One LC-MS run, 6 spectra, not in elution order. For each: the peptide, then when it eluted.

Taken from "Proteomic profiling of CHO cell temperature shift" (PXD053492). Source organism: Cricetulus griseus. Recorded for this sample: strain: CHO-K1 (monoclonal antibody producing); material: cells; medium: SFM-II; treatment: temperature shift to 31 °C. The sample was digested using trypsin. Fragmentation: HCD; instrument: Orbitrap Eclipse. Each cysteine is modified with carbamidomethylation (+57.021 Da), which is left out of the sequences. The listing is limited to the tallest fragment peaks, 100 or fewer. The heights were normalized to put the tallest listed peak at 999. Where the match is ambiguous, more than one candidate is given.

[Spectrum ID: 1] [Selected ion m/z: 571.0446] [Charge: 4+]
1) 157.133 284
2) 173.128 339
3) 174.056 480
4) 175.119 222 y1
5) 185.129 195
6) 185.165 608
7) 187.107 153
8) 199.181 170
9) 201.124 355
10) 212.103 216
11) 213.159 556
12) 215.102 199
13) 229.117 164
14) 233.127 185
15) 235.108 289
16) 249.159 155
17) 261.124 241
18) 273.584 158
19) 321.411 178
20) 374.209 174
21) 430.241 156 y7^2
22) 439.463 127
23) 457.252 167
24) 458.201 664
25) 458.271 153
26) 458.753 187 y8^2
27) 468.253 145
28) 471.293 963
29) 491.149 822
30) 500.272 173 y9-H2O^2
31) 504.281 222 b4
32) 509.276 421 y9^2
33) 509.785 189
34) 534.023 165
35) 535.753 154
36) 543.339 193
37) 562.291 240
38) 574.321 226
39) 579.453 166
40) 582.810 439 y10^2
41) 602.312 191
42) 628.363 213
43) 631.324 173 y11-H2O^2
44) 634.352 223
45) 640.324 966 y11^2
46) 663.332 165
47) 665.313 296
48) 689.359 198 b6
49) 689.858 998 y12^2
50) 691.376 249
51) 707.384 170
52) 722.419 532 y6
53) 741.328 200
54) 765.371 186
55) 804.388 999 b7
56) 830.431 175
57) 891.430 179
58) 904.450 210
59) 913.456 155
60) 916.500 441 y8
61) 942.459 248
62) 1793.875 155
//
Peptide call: KFDLGQDVVDFTGHSLALYR (firm)
tR = 107.0 min

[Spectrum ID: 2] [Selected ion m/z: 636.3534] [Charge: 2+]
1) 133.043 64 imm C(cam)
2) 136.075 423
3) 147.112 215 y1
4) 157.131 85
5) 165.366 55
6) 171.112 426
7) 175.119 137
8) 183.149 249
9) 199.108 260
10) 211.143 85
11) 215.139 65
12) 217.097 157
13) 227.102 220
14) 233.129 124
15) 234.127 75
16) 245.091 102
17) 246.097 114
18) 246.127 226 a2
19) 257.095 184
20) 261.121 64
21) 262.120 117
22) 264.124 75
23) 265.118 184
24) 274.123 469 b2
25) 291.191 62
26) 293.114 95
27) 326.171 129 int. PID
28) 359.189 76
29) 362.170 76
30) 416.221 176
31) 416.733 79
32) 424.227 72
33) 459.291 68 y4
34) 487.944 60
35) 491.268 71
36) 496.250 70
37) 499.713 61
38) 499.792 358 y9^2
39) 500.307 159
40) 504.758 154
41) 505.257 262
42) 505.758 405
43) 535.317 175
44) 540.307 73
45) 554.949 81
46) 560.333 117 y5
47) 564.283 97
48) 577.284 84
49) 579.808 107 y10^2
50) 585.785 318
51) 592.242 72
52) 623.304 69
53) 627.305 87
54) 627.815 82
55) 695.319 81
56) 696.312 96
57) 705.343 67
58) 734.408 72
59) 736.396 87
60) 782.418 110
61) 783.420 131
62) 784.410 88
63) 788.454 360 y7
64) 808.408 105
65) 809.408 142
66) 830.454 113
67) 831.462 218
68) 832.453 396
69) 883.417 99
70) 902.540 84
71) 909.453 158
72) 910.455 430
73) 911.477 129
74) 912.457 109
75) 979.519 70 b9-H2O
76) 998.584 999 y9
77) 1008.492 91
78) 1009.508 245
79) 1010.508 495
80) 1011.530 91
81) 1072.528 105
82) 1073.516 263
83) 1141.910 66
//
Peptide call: LCPIDITLAQK (firm)
tR = 83.6 min

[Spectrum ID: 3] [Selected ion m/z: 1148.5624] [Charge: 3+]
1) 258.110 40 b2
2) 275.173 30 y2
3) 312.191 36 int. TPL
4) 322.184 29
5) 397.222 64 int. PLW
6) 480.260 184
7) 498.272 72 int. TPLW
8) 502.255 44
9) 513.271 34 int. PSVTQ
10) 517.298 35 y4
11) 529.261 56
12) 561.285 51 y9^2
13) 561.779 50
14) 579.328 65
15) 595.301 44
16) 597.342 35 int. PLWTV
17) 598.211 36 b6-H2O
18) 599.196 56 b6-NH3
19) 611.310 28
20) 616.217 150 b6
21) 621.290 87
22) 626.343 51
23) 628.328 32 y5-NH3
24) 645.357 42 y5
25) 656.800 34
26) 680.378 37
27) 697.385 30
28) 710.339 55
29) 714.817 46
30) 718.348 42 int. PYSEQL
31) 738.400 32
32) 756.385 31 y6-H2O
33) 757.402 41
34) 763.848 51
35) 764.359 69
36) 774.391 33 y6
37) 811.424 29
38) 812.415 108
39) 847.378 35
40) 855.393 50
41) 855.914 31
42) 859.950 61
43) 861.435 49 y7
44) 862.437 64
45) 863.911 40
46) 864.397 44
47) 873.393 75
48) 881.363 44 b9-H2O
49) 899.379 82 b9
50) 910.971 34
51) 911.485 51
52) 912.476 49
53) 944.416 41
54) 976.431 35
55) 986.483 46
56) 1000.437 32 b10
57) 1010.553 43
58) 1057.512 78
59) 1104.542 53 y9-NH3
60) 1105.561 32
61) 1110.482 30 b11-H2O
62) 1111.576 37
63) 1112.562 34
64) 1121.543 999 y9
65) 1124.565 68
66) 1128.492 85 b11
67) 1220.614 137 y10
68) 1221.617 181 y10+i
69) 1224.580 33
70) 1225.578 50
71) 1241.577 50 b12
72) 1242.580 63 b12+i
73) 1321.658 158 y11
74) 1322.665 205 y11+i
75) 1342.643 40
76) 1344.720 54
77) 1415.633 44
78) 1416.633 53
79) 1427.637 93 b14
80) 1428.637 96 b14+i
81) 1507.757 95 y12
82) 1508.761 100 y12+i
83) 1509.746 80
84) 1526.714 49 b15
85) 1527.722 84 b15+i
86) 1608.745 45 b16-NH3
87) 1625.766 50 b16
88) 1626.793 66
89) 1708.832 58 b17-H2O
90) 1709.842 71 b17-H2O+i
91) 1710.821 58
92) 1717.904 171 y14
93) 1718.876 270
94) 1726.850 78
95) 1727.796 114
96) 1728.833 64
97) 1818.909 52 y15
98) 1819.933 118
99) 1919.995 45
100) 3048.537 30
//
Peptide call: QEGDGEPSVTQIADVVTPLWTVPYSEQLEQK (firm)
tR = 134.7 min

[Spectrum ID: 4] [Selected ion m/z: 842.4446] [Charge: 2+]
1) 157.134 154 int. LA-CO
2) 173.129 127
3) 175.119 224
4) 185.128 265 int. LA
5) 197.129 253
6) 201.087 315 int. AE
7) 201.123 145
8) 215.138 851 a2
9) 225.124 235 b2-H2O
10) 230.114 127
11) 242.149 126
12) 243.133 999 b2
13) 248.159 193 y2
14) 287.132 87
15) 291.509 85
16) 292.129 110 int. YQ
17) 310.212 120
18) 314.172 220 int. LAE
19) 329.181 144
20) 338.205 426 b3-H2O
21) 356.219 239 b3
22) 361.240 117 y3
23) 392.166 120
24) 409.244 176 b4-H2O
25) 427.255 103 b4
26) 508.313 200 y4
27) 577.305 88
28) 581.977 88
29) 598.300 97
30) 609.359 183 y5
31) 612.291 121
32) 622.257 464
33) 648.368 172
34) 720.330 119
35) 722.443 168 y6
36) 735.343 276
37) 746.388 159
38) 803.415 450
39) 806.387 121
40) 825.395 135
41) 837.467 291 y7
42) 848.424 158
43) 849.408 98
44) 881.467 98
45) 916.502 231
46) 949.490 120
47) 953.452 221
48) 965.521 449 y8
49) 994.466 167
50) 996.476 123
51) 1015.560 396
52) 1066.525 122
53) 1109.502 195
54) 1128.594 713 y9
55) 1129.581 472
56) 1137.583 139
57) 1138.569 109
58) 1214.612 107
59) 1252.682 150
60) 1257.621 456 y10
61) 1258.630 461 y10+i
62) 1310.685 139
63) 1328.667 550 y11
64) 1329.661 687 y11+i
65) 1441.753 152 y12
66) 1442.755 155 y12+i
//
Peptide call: ELLAEYQDLTFLTK (firm)
tR = 116.0 min

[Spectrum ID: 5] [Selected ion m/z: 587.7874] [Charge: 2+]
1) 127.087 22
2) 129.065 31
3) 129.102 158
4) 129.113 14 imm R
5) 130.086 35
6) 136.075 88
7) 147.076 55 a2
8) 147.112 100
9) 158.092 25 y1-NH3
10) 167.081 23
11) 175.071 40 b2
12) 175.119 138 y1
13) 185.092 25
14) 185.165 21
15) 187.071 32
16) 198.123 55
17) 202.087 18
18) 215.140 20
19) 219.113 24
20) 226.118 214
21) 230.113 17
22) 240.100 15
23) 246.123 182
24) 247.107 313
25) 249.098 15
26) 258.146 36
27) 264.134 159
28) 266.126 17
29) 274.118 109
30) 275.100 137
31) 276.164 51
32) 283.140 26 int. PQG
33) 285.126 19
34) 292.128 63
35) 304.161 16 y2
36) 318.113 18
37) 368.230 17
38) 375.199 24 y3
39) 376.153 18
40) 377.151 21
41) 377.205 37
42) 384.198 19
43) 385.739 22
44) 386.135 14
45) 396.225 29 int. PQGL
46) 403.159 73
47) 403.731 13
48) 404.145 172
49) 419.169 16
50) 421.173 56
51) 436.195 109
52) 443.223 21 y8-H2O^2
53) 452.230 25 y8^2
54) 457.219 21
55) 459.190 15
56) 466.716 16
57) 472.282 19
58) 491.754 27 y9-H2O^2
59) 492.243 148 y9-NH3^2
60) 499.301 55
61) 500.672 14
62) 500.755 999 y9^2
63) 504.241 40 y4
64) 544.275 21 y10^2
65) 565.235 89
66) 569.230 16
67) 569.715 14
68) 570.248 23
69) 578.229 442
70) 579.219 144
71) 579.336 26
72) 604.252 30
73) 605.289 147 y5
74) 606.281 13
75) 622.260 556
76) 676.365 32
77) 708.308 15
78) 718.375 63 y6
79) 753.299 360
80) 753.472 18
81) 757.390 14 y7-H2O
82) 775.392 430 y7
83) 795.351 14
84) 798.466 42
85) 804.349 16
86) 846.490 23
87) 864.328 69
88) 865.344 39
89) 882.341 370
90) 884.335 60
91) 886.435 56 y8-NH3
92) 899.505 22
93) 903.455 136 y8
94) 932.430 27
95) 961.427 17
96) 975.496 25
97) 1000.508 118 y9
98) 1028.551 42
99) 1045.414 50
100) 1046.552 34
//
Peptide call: SSPQGLTEAER (firm)
Further peaks fit a co-eluting peptide: QYEMGECTR (2+), giving 276.164 = y2; 292.128 = b2; 421.173 = b3; 436.195 = y3; 565.235 = y4; 622.260 = y5; 753.299 = y6; 882.341 = y7; 1045.414 = y8
tR = 33.9 min

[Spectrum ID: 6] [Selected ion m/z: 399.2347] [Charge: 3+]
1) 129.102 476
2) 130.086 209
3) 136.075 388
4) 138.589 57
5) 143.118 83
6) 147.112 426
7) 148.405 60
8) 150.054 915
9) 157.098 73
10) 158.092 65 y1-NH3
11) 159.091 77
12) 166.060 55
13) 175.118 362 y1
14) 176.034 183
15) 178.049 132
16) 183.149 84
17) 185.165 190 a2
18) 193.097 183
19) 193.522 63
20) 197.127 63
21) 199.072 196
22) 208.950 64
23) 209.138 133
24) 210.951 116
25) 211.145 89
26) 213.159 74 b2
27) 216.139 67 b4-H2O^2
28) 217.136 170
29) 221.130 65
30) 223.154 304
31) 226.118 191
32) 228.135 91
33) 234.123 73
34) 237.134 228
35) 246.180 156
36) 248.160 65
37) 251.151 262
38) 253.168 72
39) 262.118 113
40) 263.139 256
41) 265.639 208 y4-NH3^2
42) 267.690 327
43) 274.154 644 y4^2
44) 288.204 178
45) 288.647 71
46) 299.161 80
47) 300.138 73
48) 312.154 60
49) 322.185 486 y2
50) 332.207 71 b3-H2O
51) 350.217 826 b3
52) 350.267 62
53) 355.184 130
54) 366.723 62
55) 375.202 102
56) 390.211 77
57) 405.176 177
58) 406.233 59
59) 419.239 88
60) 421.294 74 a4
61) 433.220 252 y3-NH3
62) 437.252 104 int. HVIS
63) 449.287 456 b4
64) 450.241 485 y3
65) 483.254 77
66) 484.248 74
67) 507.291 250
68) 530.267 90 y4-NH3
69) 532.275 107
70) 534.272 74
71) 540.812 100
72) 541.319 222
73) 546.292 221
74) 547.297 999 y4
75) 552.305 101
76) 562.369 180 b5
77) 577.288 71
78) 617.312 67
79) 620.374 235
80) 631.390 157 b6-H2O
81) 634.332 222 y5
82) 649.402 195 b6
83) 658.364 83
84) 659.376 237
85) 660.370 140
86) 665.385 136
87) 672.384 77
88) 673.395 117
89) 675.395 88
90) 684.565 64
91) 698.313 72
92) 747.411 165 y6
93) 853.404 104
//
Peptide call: VIHVISPQFR (firm)
tR = 58.1 min